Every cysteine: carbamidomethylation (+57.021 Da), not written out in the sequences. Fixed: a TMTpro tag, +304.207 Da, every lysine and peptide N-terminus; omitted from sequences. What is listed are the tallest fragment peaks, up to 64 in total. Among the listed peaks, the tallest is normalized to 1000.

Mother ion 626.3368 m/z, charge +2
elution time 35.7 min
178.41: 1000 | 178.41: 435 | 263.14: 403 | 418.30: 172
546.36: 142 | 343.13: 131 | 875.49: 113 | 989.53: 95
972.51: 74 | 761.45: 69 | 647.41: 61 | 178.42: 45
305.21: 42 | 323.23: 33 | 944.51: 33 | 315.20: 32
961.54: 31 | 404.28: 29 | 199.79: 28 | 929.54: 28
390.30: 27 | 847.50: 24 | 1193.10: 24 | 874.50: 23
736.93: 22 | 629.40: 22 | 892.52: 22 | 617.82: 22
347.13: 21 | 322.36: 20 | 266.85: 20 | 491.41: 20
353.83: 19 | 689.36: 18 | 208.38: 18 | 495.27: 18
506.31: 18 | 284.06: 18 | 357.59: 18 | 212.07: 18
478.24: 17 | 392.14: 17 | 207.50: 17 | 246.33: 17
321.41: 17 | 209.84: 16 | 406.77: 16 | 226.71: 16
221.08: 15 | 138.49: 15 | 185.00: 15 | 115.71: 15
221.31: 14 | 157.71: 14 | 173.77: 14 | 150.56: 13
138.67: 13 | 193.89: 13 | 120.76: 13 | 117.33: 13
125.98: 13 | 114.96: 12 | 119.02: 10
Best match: IQTNNNPF 99%
Modified residues: only the fixed ones | Chemical formula: C49[13C]7H87N13[15N]2O17 | Theoretical neutral mass: 1250.6580 Da | Species: Homo sapiens | Order not fixed by the main ion series: P7-F8
Peak labels:
ion	m/z
y2	263.14
tag ion	305.21
a1	390.30
b1	418.30
b2	546.36
prec-NH3(2+)	617.82
b3-H2O	629.40
b3	647.41
b4	761.45
a5	847.50
b5	875.49
a6	961.54
b6-NH3	972.51
b6	989.53

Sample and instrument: The sample was obtained from Homo sapiens. Recorded for this sample: strain: HCT116; material: cell lysate; extract: soluble fraction after 48-58 °C heat gradient; multiplexed treatments: water control, O-acetyl-ADP-ribose, ADP-ribose, nicotinamide, NAD, AMP (1 mM each). Digestion protease: trypsin. Fragmentation by HCD; spectra measured on Orbitrap Fusion Lumos.